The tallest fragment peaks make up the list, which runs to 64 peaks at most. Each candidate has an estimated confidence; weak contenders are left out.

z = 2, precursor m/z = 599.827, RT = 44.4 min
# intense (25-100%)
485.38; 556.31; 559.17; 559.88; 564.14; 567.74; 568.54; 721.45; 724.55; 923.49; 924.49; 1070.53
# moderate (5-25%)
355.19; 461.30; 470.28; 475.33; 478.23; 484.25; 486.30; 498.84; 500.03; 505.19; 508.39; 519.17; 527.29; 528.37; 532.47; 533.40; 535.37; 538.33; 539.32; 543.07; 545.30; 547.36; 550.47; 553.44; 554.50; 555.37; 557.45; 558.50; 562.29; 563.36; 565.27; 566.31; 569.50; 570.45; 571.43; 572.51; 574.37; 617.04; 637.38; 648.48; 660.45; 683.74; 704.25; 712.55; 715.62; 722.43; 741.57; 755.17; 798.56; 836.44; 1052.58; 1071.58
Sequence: KFSDFVSLQK
Certainty: 99%
Formula: C56H87N13O16 | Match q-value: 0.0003 | Species: Saccharomyces cerevisiae | Stretches of unproven order: S7-Q9
Identified fragments:
y4 475.33
y5 574.37
y6 721.45
y7 836.44
y8 923.49
y9 1070.53
b4 478.23
b9 1052.58
b4-NH3 461.30
y6 13C 722.43
y9 13C 1071.58

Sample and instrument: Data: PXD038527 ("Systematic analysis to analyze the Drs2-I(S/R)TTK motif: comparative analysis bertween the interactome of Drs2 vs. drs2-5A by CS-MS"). The sample was taken from Saccharomyces cerevisiae. Peptides were produced with trypsin as the protease. The instrument was LTQ Orbitrap Velos, and the fragmentation method was CID. Fragment masses are of low resolution, good to about 0.5 m/z.